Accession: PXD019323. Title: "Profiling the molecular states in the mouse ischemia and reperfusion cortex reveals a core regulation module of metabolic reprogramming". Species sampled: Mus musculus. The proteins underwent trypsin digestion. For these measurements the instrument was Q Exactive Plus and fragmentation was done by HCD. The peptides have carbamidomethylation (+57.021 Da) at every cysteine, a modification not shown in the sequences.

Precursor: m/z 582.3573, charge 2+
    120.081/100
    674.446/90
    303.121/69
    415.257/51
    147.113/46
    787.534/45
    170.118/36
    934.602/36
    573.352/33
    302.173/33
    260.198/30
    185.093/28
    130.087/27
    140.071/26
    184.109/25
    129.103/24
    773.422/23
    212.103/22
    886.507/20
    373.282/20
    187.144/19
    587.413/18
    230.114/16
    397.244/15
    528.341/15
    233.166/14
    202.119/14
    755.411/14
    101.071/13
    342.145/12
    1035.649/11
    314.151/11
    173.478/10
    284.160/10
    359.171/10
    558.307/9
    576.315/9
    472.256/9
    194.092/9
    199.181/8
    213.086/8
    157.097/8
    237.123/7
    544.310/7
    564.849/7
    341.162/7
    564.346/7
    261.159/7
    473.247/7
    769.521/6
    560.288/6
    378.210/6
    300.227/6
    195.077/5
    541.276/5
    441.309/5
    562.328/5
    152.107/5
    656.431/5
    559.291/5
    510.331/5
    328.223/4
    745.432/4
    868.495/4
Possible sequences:
  QTFLSK(hib)LIK, good, 90%
Modified residues: hydroxyisobutyrylation on K6
Chemical formula: C55H94N12O15
Explained intensity: 68%
Backbone bonds with an ion: 8 of 8
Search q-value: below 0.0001
Protein: Exocyst complex component 5 (Exoc5, Q3TPX4)
Measured neutral mass: 1162.700 Da
Order not shown by the fragments: none
Assigned peaks: a1 at 101.071, F immonium at 120.081, y1-18 at 129.103, y1-17 at 130.087, y1 at 147.113, a2 at 202.119, b2-18 at 212.103, b2-17 at 213.086, b2 at 230.114, internal FL-28 at 233.166, y2 at 260.198, internal FL at 261.159, internal SK(hib)-18 at 284.160, internal K(hib)L-28 at 300.227, internal SK(hib) at 302.173, internal K(hib)L at 328.223, b3-18 at 359.171, y3 at 373.282, internal LSK(hib)-18 at 397.244, internal LSK(hib) at 415.257, internal K(hib)LI at 441.309, b4-18 at 472.256, internal LSK(hib)L at 528.341, b5-18 at 559.291, internal FLSK(hib) at 562.328, prec-18(2+) at 573.352, y4 at 587.413, y5-18 at 656.431, y5 at 674.446, y6-18 at 769.521, b6-18 at 773.422, y6 at 787.534, b7-18 at 886.507, y7 at 934.602, y8 at 1035.649